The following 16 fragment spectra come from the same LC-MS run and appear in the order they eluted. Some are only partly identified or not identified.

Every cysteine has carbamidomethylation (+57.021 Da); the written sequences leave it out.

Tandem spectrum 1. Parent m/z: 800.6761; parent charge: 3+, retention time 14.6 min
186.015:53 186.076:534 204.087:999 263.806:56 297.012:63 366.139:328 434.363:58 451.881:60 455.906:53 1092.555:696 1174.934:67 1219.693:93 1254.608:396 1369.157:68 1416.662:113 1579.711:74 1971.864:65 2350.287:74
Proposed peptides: no reliable match

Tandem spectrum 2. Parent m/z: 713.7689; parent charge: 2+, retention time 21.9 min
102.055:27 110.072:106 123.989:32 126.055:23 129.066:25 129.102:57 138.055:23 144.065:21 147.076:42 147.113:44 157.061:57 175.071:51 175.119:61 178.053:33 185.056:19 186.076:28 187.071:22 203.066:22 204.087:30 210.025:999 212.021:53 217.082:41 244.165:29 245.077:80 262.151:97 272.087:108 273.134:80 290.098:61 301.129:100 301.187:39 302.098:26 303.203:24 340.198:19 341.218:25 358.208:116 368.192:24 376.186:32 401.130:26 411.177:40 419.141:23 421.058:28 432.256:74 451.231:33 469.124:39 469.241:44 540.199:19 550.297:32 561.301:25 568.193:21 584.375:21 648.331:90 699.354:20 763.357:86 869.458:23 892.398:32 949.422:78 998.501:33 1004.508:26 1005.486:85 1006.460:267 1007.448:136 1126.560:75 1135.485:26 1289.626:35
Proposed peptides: unassigned
Part of the spectrum fits: SSDEGGEDSEGISR, charge 2, m/z 712.79; its peaks: 175.071 = b2 | 175.119 = y1 | 262.151 = y2 | 290.098 = b3 | 419.141 = b4 | 432.256 = y4 | 561.301 = y5 | 648.331 = y6 | 763.357 = y7 | 892.398 = y8 | 949.422 = y9 | 1135.485 = y11

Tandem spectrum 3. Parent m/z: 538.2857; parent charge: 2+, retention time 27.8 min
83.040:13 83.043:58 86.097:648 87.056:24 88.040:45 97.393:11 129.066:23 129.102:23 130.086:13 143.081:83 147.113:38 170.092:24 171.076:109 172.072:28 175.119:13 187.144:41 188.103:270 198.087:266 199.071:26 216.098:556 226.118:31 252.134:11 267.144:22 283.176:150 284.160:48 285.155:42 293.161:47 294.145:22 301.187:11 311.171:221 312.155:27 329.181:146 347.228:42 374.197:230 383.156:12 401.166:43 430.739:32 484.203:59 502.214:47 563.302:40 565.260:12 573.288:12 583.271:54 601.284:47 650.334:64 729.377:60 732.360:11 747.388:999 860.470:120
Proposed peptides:
1. NTLPSSETVK - 90%
Elemental formula: C45H78N12O18
Error: +1.1 ppm
Explained intensity: 81%
Labelled peaks: 86.097 = immonium L/I | 87.056 = a1 | 129.102 = y1-H2O | 130.086 = y1-NH3 | 147.113 = y1 | 188.103 = a2 | 198.087 = b2-H2O | 199.071 = b2-NH3 | 216.098 = b2 | 301.187 = a3 | 311.171 = b3-H2O | 312.155 = b3-NH3 | 329.181 = b3 | 347.228 = y3 | 374.197 = y7²⁺ | 401.166 = internal PSSE | 430.739 = y8²⁺ | 502.214 = internal PSSET | 563.302 = y5 | 583.271 = b6-NH3 | 601.284 = internal PSSETV | 650.334 = y6 | 729.377 = y7-H2O | 747.388 = y7 | 860.470 = y8

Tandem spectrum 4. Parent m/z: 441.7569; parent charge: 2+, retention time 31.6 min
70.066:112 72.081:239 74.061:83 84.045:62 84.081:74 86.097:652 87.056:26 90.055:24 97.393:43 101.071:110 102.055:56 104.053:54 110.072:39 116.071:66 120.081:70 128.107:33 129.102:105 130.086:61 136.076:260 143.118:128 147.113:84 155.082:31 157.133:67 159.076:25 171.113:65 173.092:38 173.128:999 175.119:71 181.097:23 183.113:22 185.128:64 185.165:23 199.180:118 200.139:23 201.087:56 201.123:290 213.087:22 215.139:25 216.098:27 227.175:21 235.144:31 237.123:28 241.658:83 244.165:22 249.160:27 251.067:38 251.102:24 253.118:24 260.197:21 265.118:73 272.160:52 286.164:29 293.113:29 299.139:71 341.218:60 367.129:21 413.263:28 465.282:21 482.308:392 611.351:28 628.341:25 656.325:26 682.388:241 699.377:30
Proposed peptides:
1. TVAEPPIR - 45%
2. other - 55%
Labelled peaks: 70.066 = immonium P | 72.081 = immonium V | 74.061 = a1 | 84.045 = immonium E-H2O | 86.097 = immonium L/I | 102.055 = immonium E | 143.118 = internal VA-CO | 171.113 = internal VA | 173.092 = internal AE-CO | 173.128 = a2 | 175.119 = y1 | 183.113 = b2-H2O | 201.087 = internal AE | 201.123 = b2 | 241.658 = y4²⁺ | 244.165 = a3 | 272.160 = b3 | 465.282 = y4-NH3 | 482.308 = y4 | 611.351 = y5 | 682.388 = y6

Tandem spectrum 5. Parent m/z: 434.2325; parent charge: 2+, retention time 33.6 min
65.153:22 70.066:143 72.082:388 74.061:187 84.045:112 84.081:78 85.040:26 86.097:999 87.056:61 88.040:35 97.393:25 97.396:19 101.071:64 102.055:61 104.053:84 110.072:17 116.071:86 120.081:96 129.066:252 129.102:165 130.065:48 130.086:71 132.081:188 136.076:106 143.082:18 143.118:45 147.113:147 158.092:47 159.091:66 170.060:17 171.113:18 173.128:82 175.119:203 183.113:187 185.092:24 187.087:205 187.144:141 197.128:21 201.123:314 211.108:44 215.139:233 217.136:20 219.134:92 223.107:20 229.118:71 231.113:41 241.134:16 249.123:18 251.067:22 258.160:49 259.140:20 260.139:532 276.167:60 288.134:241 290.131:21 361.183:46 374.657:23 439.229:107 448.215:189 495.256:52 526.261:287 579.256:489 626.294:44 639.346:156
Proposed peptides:
1. EVLSYTR - 80%
2. other - 20%
Labelled peaks: 72.082 = immonium V | 74.061 = immonium T | 84.045 = immonium E-H2O | 86.097 = immonium L/I | 102.055 = a1 | 136.076 = immonium Y | 158.092 = y1-NH3 | 175.119 = y1 | 201.123 = a2 | 211.108 = b2-H2O | 229.118 = b2 | 259.140 = y2-NH3 | 276.167 = y2 | 439.229 = y3 | 526.261 = y4 | 639.346 = y5

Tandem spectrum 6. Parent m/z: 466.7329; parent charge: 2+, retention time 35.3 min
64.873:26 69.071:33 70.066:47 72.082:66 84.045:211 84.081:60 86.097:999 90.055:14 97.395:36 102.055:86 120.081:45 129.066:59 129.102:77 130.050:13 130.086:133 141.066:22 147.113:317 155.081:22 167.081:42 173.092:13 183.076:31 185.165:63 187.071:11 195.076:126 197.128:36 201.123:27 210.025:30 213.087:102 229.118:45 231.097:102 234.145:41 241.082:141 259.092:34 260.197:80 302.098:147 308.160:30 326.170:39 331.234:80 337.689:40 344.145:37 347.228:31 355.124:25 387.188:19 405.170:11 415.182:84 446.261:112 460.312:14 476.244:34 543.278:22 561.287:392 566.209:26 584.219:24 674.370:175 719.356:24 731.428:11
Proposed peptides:
1. EEIDDAIK - 95%
Elemental formula: C39H65N9O17
Error: +1.5 ppm
Explained intensity: 75%
Labelled peaks: 84.045 = immonium E-H2O | 84.081 = immonium K-NH3 | 86.097 = immonium L/I | 102.055 = a1 | 129.102 = y1-H2O | 130.086 = y1-NH3 | 147.113 = y1 | 187.071 = internal DA | 201.123 = internal ID-CO | 229.118 = internal ID | 231.097 = a2 | 241.082 = b2-H2O | 259.092 = b2 | 260.197 = y2 | 302.098 = internal DDA | 331.234 = y3 | 337.689 = y6²⁺ | 344.145 = internal IDD | 415.182 = internal IDDA | 446.261 = y4 | 543.278 = y5-H2O | 561.287 = y5 | 584.219 = b5-H2O | 674.370 = y6

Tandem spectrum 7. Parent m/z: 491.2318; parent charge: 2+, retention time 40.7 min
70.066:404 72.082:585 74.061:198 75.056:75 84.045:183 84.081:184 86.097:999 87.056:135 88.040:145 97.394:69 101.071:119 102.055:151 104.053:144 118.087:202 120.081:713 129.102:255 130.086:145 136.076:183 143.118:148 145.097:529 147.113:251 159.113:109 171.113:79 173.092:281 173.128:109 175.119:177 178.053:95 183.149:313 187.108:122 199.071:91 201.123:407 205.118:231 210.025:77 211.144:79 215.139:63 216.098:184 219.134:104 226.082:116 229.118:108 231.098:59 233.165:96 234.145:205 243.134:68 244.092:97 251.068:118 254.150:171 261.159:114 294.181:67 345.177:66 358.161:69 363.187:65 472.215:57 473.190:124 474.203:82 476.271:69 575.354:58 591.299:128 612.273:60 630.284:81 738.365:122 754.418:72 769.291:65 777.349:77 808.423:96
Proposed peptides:
1. NEFDLESK - 95%
Elemental formula: C42H64N10O17
Error: +4.0 ppm
Explained intensity: 39%
Labelled peaks: 84.045 = immonium E-H2O | 84.081 = immonium K-NH3 | 86.097 = immonium L/I | 87.056 = a1 | 88.040 = immonium D | 102.055 = immonium E | 120.081 = immonium F | 129.102 = y1-H2O | 130.086 = y1-NH3 | 147.113 = y1 | 216.098 = a2 | 226.082 = b2-H2O | 234.145 = y2 | 244.092 = b2 | 345.177 = y3-H2O | 358.161 = internal DLE | 363.187 = y3 | 476.271 = y4 | 591.299 = y5 | 738.365 = y6

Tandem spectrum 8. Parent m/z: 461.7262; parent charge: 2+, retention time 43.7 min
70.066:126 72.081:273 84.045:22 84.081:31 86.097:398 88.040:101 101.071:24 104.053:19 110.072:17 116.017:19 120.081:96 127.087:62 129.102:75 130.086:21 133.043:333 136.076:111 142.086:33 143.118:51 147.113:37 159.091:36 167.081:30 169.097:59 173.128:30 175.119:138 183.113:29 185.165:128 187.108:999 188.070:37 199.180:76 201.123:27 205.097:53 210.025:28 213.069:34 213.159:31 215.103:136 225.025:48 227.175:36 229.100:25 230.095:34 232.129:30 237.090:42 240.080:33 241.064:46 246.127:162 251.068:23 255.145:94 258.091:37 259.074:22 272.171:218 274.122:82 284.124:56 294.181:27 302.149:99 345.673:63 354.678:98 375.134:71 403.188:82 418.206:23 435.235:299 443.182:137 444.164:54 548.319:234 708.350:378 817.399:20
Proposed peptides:
1. DVCLYPR - 75%
2. other - 25%
Labelled peaks: 70.066 = immonium P | 72.081 = immonium V | 86.097 = immonium L/I | 88.040 = a1 | 133.043 = immonium C(cam) | 136.076 = immonium Y | 175.119 = y1 | 187.108 = a2 | 215.103 = b2 | 246.127 = internal CL-CO | 255.145 = y2-NH3 | 272.171 = y2 | 274.122 = internal CL | 354.678 = y5²⁺ | 375.134 = b3 | 418.206 = y3-NH3 | 435.235 = y3 | 548.319 = y4 | 708.350 = y5

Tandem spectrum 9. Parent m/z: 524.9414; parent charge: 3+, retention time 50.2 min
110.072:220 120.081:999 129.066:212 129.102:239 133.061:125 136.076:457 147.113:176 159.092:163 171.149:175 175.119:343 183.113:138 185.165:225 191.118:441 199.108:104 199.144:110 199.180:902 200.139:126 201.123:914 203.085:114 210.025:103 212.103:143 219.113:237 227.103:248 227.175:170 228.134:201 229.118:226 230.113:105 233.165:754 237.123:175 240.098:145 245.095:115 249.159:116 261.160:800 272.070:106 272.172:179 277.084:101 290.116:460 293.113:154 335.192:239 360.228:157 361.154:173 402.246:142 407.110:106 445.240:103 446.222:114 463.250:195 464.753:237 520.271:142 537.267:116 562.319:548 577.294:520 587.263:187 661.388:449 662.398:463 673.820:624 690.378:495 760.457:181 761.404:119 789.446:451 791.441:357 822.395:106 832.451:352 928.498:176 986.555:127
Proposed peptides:
1. DLEQTPEVVVQSTK - 90%
Elemental formula: C67H113N17O26
Error: -1.2 ppm
Explained intensity: 21%
Labelled peaks: 129.102 = y1-H2O | 147.113 = y1 | 201.123 = a2 | 229.118 = b2 | 335.192 = y3 | 445.240 = y4-H2O | 446.222 = y4-NH3 | 463.250 = y4 | 562.319 = y5 | 587.263 = b5 | 661.388 = y6 | 760.457 = y7 | 986.555 = y9

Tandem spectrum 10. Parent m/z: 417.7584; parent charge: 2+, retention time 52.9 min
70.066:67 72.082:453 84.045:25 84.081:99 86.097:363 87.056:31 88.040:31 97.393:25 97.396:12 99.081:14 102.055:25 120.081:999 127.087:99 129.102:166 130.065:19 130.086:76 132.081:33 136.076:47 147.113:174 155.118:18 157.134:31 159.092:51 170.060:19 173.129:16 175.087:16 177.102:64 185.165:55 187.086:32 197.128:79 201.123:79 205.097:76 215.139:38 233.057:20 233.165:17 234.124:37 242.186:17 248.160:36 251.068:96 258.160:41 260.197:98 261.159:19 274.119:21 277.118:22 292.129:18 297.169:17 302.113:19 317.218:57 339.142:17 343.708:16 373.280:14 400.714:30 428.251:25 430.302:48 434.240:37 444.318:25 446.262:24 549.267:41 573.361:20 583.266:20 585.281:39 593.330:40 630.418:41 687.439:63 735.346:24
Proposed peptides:
1. FGSIGIIK - 98%
Elemental formula: C40H67N9O10
Error: +1.4 ppm
Explained intensity: 56%
Labelled peaks: 84.081 = immonium K-NH3 | 86.097 = immonium L/I | 120.081 = immonium F | 129.102 = y1-H2O | 130.086 = y1-NH3 | 147.113 = y1 | 173.129 = internal SI-CO | 177.102 = a2 | 187.086 = b2-H2O | 201.123 = internal SI | 205.097 = b2 | 242.186 = y2-H2O | 260.197 = y2 | 274.119 = b3-H2O | 292.129 = b3 | 373.280 = y3 | 430.302 = y4 | 630.418 = y6 | 687.439 = y7

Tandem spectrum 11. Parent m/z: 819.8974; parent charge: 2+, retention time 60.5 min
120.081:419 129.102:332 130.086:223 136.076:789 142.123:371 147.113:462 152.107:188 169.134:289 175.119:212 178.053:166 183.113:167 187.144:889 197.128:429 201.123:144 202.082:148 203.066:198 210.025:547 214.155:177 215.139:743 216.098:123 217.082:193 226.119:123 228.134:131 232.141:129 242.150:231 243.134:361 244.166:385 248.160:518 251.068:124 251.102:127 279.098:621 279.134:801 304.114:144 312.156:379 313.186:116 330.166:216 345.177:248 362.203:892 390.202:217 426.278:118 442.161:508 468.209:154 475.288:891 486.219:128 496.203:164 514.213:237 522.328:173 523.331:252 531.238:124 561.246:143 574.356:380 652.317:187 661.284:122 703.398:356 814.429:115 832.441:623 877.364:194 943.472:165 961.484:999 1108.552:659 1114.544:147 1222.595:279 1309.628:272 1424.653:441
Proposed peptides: unassigned

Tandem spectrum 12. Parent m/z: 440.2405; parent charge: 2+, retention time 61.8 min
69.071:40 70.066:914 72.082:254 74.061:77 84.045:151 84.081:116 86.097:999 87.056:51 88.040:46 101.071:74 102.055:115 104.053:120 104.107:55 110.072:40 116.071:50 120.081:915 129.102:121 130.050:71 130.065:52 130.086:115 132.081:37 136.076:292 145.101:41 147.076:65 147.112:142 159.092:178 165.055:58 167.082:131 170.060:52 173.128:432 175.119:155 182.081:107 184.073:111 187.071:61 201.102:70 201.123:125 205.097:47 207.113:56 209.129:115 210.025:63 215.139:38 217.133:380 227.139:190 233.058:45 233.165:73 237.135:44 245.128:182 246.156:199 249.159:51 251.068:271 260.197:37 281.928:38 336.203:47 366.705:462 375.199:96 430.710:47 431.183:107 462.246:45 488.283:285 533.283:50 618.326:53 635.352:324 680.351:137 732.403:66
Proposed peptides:
1. FPFLEAR - 95%
Elemental formula: C43H62N10O10
Error: +1.6 ppm
Explained intensity: 53%
Labelled peaks: 70.066 = immonium P | 84.045 = immonium E-H2O | 86.097 = immonium L/I | 102.055 = immonium E | 120.081 = immonium F | 175.119 = y1 | 217.133 = a2 | 245.128 = b2 | 246.156 = y2 | 366.705 = y6²⁺ | 375.199 = y3 | 488.283 = y4 | 618.326 = y5-NH3 | 635.352 = y5 | 732.403 = y6

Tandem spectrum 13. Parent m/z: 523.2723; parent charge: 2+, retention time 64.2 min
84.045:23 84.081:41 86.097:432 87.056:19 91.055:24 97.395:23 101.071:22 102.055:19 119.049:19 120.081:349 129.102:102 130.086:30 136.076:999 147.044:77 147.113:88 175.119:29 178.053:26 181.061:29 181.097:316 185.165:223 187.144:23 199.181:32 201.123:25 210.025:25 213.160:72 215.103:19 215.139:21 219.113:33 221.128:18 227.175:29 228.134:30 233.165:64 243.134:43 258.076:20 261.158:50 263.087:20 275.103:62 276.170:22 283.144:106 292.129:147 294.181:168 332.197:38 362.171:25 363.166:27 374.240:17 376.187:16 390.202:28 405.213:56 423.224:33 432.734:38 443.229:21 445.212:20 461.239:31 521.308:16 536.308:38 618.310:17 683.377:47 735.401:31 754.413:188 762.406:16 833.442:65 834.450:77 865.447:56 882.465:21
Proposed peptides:
1. FYDVFLNK - 75%
2. other - 25%
Labelled peaks: 84.081 = immonium K-NH3 | 86.097 = immonium L/I | 87.056 = immonium N | 120.081 = immonium F | 129.102 = y1-H2O | 130.086 = y1-NH3 | 136.076 = immonium Y | 147.113 = y1 | 215.103 = internal DV | 228.134 = internal LN | 261.158 = y2 | 283.144 = a2 | 362.171 = internal DVF | 374.240 = y3 | 521.308 = y4 | 735.401 = y6

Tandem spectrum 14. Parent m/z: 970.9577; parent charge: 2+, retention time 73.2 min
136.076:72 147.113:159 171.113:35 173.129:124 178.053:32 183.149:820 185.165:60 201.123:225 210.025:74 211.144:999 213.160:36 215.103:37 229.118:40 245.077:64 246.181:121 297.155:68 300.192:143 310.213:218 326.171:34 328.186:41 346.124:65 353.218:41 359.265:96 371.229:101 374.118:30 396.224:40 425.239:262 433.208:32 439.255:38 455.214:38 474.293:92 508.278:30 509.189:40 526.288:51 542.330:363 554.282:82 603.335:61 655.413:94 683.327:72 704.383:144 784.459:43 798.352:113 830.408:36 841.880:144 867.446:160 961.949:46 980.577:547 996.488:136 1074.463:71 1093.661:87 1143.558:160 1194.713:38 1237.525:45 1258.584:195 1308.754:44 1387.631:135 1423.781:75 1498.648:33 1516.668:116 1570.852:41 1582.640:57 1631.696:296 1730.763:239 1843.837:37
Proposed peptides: unknown

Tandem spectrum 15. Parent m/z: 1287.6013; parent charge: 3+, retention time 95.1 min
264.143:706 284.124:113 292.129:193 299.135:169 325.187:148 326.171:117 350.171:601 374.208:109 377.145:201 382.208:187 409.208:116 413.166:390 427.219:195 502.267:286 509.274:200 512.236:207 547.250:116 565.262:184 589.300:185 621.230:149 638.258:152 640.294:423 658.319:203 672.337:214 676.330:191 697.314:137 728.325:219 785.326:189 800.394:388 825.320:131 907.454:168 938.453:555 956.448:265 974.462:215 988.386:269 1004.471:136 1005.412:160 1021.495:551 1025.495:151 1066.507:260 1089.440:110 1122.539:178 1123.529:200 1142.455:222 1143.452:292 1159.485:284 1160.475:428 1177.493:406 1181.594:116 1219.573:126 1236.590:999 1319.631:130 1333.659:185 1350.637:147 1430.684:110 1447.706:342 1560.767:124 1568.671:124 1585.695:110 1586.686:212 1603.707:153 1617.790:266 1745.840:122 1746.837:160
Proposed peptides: unknown

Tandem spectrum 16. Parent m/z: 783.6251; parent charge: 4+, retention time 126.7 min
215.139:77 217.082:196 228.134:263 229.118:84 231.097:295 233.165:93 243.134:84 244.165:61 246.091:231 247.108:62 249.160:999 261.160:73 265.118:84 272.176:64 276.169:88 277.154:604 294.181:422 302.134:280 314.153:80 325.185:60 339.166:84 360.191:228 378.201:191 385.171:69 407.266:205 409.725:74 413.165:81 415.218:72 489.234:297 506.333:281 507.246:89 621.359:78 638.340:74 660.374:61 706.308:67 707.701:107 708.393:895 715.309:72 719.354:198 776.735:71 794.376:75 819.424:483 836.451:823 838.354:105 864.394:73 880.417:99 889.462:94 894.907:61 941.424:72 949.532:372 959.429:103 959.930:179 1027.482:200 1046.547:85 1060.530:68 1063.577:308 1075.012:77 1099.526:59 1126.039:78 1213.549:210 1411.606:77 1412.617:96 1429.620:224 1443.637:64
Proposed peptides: not identified

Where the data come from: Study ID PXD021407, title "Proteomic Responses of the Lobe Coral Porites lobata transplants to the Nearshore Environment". Sampled organism(s): Porites lobata. Conditions of this sample: material: coral fragment; extract: host S9 post-mitochondrial protein fraction, tryptic digest. Cleaved with trypsin. Instrument: Q Exactive; fragmentation: HCD.